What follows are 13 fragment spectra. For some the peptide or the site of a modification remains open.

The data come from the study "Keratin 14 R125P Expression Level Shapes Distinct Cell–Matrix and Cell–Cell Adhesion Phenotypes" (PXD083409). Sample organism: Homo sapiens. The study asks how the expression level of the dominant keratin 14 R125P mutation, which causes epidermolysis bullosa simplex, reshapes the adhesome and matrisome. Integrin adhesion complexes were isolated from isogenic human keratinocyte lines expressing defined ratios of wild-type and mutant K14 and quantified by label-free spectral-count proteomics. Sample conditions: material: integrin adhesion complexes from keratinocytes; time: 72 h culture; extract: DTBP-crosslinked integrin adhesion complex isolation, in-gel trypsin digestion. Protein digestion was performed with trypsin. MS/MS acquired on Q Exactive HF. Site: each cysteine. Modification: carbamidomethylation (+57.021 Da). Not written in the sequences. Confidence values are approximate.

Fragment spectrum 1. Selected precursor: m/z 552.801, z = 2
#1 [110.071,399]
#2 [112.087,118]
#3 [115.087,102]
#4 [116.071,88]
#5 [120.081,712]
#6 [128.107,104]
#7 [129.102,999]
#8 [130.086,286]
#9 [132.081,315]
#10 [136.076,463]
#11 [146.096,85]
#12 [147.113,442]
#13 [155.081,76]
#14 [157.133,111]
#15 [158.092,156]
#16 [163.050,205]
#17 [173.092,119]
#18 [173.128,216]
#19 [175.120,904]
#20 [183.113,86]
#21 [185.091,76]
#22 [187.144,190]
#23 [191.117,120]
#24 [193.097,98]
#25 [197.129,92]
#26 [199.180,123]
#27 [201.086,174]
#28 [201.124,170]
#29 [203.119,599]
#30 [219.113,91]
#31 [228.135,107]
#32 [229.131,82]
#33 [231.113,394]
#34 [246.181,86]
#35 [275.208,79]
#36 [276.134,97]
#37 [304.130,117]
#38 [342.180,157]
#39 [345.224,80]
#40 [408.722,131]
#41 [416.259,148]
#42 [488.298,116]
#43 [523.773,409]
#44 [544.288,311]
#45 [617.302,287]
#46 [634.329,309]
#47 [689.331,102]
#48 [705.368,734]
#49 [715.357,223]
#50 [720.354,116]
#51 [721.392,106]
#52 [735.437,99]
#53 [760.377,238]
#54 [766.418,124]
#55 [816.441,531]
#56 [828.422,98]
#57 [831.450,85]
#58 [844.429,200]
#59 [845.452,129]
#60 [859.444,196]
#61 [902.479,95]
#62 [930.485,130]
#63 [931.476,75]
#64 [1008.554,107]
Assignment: TVACRTLGAR
Confidence: 55%
Close rivals: n/a
Assignments: 175.120 is y1 | 416.259 is y4 | 201.124 is b2 | 689.331 is b6 | 859.444 is b8 | 930.485 is b9 | 158.092 is y1-NH3 | 229.131 is y2-NH3 | 183.113 is b2-H2O | 173.128 is a2 | 831.450 is a8 | 544.288 is prec-NH3++ | 112.087 is Imm-R-NH3

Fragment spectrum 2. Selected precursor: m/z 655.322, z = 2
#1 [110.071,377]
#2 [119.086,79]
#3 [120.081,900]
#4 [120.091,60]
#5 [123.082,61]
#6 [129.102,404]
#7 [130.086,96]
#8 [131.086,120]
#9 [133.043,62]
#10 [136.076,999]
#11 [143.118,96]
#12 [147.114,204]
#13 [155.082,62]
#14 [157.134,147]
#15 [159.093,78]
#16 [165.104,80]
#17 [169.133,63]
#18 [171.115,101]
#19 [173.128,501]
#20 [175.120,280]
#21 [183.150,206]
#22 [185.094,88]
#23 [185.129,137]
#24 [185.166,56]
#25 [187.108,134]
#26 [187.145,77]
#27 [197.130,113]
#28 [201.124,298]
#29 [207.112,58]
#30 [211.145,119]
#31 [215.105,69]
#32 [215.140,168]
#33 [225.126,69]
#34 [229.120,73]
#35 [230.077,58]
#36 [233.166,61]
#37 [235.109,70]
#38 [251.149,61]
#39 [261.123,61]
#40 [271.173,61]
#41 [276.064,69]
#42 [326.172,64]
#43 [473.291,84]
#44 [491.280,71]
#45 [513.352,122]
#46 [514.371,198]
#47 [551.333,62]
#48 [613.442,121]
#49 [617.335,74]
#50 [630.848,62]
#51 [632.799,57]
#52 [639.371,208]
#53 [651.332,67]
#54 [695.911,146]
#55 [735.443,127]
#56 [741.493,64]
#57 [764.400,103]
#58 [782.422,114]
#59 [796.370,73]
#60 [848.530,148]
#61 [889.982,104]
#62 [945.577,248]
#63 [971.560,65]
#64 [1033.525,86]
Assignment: none found

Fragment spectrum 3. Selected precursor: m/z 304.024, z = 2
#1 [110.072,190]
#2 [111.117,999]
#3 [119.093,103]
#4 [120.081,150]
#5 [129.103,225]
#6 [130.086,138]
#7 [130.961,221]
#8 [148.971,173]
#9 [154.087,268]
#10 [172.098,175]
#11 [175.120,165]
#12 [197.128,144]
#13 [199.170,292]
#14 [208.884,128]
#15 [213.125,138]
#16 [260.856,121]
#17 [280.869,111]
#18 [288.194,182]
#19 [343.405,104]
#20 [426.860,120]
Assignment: no reliable match

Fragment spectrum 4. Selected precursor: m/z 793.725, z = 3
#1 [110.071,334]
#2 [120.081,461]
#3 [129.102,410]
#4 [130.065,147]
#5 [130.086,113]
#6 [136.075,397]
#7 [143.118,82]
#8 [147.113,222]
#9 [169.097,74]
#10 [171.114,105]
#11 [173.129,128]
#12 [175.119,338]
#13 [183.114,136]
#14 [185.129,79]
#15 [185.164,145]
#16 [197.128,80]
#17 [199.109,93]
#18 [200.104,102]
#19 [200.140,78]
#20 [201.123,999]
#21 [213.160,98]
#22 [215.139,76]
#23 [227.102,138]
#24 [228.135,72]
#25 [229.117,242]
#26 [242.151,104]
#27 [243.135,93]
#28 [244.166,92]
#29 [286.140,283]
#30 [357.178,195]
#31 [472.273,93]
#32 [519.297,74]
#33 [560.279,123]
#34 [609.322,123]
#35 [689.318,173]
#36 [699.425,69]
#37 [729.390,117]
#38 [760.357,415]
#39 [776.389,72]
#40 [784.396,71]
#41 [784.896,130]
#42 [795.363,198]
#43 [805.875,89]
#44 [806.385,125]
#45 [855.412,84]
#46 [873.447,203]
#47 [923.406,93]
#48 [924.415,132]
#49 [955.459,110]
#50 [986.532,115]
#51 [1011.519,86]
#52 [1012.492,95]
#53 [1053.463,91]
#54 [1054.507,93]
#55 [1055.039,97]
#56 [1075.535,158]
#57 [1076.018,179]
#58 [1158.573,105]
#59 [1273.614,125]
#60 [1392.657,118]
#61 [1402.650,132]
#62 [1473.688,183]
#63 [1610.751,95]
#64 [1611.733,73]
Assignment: none found

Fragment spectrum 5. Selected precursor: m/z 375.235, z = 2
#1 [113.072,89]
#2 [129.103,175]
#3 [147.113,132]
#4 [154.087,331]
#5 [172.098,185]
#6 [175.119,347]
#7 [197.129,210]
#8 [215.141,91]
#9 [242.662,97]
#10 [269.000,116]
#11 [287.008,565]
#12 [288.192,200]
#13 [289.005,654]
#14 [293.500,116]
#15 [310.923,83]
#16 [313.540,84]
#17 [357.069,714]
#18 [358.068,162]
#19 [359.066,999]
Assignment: no reliable match

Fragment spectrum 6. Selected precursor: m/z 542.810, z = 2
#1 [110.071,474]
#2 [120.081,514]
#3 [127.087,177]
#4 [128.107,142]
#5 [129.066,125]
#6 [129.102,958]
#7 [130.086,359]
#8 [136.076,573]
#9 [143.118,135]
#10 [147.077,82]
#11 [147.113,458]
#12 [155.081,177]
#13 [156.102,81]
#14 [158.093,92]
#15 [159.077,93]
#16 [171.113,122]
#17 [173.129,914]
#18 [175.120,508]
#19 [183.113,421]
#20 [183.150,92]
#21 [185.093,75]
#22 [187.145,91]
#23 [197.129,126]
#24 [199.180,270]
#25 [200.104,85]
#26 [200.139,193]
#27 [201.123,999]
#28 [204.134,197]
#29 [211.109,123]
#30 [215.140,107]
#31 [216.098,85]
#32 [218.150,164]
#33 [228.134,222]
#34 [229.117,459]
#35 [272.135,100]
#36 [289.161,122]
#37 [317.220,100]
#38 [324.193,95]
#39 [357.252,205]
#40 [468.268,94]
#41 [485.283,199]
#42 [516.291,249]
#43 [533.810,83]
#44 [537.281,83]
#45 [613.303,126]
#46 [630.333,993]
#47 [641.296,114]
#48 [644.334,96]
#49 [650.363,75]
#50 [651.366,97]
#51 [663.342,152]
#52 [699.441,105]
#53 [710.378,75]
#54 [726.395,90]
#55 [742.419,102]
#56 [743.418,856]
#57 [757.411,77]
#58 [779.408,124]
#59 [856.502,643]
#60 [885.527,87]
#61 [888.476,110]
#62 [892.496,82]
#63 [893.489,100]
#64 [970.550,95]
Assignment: EVLINNINR
Confidence: 95%
Close rivals: n/a
Assignments: 175.120 is y1 | 289.161 is y2 | 516.291 is y4 | 630.333 is y5 | 743.418 is y6 | 856.502 is y7 | 229.117 is b2 | 158.093 is y1-NH3 | 272.135 is y2-NH3 | 613.303 is y5-NH3 | 726.395 is y6-NH3 | 211.109 is b2-H2O | 324.193 is b3-H2O | 892.496 is b8-H2O | 201.123 is a2 | 533.810 is prec-H2O++

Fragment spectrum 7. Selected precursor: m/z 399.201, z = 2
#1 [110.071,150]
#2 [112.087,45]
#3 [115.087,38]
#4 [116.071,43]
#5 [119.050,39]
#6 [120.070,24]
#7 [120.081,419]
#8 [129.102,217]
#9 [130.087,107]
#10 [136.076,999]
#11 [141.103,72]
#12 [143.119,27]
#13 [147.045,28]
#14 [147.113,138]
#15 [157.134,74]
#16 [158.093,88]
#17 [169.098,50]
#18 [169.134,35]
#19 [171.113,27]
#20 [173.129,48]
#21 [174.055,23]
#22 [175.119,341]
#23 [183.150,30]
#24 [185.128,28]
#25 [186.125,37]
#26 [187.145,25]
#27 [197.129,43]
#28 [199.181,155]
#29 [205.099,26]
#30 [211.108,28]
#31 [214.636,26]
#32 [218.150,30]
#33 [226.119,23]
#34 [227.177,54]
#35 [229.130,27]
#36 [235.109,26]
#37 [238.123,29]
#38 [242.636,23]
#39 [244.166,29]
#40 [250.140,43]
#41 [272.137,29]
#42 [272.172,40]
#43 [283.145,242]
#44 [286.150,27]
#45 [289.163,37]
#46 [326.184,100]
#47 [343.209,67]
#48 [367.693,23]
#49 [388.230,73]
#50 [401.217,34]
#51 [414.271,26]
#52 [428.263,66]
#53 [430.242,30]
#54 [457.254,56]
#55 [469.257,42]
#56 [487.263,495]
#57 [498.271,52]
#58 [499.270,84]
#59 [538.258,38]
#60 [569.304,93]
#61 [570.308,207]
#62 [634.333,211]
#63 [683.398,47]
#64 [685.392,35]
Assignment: not identified

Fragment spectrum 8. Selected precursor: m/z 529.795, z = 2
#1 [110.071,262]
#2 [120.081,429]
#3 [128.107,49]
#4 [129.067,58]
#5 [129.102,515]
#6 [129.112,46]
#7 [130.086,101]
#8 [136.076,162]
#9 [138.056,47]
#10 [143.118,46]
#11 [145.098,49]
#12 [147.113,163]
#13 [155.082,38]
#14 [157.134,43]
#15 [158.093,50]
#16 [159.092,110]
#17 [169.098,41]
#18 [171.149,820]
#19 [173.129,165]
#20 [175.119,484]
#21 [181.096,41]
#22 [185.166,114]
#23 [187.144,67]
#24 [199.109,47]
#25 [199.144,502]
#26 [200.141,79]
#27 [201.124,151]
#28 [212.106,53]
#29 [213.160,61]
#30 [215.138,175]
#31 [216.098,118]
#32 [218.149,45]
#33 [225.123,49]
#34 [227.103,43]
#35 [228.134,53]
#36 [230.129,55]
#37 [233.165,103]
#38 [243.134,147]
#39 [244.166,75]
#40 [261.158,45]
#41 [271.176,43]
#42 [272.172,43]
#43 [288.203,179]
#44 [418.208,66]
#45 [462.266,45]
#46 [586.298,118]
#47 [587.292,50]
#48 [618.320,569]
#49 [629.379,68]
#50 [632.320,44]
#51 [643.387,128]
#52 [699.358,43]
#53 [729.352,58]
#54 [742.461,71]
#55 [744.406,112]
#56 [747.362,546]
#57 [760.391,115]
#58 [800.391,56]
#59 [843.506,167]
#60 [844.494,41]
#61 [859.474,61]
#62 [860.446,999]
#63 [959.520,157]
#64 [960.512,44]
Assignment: VVIESLQDR
Confidence: 95%
Close rivals: n/a
Assignments: 175.119 is y1 | 418.208 is y3 | 618.320 is y5 | 747.362 is y6 | 860.446 is y7 | 959.520 is y8 | 199.144 is b2 | 158.093 is y1-NH3 | 729.352 is y6-H2O | 171.149 is a2 | 173.129 is int(SL-CO) | 185.166 is int(VI-CO) | 201.124 is int(SL) | 213.160 is int(VI) | 215.138 is int(IE-CO) | 225.123 is int(IE-H2O) | 243.134 is int(IE) | 129.112 is Imm-R

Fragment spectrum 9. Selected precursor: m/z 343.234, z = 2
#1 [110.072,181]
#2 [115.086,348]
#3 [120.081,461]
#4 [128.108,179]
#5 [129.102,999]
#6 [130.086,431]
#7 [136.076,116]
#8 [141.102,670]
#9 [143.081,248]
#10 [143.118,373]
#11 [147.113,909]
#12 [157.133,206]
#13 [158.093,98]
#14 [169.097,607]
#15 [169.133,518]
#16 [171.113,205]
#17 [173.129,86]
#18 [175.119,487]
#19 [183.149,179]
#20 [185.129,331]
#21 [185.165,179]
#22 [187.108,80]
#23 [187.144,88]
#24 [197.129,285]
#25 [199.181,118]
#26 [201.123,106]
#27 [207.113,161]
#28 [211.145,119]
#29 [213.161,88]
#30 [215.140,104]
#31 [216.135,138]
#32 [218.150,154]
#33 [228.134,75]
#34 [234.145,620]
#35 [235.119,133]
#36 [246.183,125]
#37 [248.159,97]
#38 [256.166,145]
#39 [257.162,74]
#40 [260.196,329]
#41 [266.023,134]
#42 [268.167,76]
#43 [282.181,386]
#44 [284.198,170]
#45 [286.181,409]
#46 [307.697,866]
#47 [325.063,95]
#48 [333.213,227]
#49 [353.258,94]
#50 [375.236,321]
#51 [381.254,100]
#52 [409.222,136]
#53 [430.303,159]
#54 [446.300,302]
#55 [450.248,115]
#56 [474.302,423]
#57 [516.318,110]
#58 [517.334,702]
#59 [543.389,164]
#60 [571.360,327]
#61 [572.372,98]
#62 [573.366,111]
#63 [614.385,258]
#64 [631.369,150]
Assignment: LAAIVAK
Confidence: 30%
Close rivals: n/a
Assignments: 147.113 is y1 | 218.150 is y2 | 430.303 is y4 | 572.372 is y6 | 185.129 is b2 | 256.166 is b3 | 129.102 is y1-H2O | 130.086 is y1-NH3 | 201.123 is y2-NH3 | 157.133 is a2

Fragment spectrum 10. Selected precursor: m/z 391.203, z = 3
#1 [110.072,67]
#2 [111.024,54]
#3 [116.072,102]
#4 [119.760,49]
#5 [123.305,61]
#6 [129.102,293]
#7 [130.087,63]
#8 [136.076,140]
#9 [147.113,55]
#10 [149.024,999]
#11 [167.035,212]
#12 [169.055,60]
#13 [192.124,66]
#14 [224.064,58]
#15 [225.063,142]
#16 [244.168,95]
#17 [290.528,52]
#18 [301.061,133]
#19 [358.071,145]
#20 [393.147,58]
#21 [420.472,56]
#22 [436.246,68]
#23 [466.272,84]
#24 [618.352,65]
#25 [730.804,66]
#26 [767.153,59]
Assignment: not identified

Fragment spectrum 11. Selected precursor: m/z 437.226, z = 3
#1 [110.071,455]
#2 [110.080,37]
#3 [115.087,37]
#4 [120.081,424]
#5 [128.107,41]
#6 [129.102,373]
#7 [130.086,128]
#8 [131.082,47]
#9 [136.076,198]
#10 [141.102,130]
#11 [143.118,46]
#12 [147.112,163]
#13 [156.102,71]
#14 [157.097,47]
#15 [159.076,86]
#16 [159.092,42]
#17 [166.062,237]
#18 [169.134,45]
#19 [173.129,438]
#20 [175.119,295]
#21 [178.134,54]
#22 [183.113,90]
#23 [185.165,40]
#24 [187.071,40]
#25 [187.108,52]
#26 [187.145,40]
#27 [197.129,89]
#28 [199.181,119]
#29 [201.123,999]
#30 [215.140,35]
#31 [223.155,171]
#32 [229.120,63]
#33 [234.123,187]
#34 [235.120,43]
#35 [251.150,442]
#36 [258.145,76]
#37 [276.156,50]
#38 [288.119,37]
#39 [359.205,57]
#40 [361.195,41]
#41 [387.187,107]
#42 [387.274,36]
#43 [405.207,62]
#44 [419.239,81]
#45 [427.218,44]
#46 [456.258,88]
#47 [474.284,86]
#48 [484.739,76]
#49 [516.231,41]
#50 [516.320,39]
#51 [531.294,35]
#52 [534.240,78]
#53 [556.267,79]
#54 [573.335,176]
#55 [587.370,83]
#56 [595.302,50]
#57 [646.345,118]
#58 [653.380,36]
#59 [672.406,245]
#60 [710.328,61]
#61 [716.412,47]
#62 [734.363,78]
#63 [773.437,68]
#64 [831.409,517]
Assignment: DLLHPSLEEEK
Confidence: 98%
Close rivals: n/a
Assignments: 147.112 is y1 | 276.156 is y2 | 534.240 is y4 | 734.363 is y6 | 831.409 is y7 | 484.739 is y8++ | 229.120 is b2 | 129.102 is y1-H2O | 130.086 is y1-NH3 | 258.145 is y2-H2O | 387.187 is y3-H2O | 516.231 is y4-H2O | 201.123 is a2 | 427.218 is int(PSLE) | 110.071 is Imm-H

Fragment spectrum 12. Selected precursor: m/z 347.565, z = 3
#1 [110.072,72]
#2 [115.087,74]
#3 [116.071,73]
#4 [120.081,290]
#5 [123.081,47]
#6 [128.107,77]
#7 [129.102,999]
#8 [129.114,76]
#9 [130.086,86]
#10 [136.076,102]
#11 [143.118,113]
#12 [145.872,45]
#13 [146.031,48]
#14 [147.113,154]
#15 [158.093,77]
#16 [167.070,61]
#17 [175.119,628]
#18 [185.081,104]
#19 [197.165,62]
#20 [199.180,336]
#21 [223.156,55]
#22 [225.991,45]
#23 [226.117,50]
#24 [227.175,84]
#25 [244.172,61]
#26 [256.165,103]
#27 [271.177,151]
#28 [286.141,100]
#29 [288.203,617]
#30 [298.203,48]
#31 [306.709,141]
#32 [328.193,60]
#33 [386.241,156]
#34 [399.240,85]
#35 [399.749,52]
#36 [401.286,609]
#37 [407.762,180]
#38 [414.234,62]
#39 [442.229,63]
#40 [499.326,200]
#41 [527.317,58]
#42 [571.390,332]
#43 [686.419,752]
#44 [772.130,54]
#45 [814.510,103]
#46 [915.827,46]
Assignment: LIKDGLIIR
Confidence: 98%
Close rivals: n/a
Assignments: 175.119 is y1 | 288.203 is y2 | 401.286 is y3 | 571.390 is y5 | 686.419 is y6 | 814.510 is y7 | 407.762 is y7++ | 227.175 is b2 | 527.317 is b5 | 158.093 is y1-NH3 | 271.177 is y2-NH3 | 199.180 is a2 | 499.326 is a5 | 286.141 is int(DGL) | 414.234 is int(IKDG) | 129.114 is Imm-R

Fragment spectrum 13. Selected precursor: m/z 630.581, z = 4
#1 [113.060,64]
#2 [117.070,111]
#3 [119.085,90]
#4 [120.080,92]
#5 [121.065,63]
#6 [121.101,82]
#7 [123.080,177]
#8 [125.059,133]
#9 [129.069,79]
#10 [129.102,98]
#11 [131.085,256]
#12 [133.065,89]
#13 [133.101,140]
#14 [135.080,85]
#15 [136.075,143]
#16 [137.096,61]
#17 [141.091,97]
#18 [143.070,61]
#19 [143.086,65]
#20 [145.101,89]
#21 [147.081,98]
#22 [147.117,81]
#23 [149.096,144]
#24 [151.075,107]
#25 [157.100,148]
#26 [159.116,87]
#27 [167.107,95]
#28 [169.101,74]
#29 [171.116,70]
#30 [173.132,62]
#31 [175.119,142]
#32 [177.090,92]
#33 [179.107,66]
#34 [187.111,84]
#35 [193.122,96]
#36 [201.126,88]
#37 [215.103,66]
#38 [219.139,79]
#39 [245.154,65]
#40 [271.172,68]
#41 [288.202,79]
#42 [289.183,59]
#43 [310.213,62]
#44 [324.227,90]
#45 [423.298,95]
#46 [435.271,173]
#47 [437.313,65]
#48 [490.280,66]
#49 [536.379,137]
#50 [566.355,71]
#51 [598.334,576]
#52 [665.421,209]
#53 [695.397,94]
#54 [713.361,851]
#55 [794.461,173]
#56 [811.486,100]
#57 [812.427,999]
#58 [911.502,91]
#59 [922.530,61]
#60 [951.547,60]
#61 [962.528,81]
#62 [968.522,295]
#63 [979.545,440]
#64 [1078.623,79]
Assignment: not identified